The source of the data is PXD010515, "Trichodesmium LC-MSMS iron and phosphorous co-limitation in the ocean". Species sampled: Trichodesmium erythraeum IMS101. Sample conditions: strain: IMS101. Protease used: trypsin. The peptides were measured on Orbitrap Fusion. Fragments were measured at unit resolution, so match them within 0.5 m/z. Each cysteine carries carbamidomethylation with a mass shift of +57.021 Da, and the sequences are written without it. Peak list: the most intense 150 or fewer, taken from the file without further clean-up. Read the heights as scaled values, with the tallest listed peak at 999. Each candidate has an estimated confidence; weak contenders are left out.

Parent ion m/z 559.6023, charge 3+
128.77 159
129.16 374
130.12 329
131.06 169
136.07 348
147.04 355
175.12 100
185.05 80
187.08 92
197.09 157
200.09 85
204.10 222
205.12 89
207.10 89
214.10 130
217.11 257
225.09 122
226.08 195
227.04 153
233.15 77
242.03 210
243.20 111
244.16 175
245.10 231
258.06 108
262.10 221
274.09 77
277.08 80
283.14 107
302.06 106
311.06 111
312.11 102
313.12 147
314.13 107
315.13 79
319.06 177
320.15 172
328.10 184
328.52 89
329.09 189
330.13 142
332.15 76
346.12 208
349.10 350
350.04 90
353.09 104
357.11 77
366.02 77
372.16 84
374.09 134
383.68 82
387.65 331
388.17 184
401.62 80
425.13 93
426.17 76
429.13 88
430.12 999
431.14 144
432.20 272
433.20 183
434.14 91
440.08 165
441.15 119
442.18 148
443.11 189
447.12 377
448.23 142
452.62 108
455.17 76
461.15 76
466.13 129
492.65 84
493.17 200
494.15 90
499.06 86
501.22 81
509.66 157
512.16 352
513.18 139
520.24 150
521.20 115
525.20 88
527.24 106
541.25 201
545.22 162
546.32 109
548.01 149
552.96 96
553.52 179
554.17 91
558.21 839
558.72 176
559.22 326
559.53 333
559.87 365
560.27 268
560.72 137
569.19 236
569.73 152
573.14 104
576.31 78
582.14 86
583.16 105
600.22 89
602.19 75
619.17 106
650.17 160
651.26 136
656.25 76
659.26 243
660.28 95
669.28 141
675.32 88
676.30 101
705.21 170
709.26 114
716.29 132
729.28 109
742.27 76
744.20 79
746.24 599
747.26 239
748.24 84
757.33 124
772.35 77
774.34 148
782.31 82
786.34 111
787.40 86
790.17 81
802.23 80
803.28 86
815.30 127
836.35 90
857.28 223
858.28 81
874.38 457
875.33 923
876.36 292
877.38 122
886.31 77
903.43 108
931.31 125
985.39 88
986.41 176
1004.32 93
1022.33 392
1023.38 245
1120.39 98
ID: GRTDKPFESFYSDK (0.98)
PTMs: none
Chemical formula: C75H109N19O25
Calculated mass: 1675.7842 Da
Share of listed intensity explained: 29%
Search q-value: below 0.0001
Source protein: Homoaconitate hydratase family protein (Tery_2728, Q111B2)
Species: Trichodesmium erythraeum
Order taken from the database: G1-R2, K5-P6
Identified fragments:
136.07,Y immonium
147.04,y1
214.10,b2
262.10,y2
315.13,b3
332.15,y3-NH3
349.10,y3
350.04,y3 iso1
401.62,b7++
430.12,b4
431.14,b4 iso1
466.13,b8++
509.66,b9++
512.16,y4
513.18,y4 iso1
541.25,b5-NH3
659.26,y5
660.28,y5 iso1
729.28,y6-NH3
746.24,y6
747.26,y6 iso1
802.23,b7
875.33,y7
876.36,y7 iso1
931.31,b8
1022.33,y8
1023.38,y8 iso1